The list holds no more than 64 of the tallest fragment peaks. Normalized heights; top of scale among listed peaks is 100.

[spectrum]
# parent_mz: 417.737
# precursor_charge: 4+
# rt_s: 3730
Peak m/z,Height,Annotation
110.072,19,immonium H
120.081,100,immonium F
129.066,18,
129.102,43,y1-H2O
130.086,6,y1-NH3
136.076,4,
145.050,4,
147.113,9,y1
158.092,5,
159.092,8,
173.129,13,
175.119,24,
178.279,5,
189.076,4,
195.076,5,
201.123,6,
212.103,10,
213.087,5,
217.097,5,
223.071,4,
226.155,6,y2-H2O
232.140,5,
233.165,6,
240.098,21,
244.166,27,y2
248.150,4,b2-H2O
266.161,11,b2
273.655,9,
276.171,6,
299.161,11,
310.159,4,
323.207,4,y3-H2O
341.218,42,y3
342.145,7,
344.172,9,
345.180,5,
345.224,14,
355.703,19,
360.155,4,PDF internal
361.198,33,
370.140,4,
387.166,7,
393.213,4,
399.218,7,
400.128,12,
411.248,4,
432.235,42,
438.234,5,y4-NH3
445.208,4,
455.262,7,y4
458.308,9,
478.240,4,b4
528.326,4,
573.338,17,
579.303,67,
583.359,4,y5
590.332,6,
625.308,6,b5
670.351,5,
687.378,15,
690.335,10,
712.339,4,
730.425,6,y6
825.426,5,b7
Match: HKPDFISLFKNPPK
Match probability: 0.99
Other contenders: n/a
Elemental formula: C80H122N20O19
Calculated mass: 1666.9195 Da
Cleavages seen: 10 of 13
Protein match: MKIAA0225 protein (Nup205, Q6ZQG1)
Position in protein: 105-118
Observed mass: 1666.919 Da
Residues whose order the peaks leave open: H1-K2, P3-D4, I6-S7

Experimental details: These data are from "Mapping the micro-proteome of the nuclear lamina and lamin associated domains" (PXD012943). The sample under study is from Mus musculus. Cleavage enzyme: trypsin. Note that the data were acquired on LTQ Orbitrap with HCD fragmentation.